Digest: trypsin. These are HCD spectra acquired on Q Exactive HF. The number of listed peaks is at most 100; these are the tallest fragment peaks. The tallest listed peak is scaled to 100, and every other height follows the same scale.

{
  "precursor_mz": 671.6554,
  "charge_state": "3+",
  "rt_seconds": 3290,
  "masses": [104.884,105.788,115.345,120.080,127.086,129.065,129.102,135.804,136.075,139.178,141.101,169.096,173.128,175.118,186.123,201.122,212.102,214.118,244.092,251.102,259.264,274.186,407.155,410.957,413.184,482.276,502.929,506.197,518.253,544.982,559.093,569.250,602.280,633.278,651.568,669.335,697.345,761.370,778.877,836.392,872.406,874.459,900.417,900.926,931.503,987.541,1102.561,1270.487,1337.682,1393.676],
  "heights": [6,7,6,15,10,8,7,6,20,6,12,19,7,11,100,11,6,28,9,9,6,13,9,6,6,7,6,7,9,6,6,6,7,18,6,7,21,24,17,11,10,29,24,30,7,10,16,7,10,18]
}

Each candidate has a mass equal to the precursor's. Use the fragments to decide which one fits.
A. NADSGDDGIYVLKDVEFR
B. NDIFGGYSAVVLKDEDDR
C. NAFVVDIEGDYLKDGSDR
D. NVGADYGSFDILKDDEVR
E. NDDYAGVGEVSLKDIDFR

Answer: D

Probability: 0.99
Fragment assignments: 120.08 immonium F | 129.07 internal-GA | 136.08 immonium Y | 175.12 y1 | 186.12 a2 | 214.12 b2 | 244.09 internal-GAD | 274.19 y2 | 407.16 internal-GADY | 518.25 y4 | 633.28 y5 | 697.35 y12^2 | 761.37 y6 | 778.88 y13^2 | 836.39 y14^2 | 874.46 y7 | 900.42 y16^2 | 900.93 y16^2 13C | 987.54 y8 | 1102.56 y9 | 1393.68 y12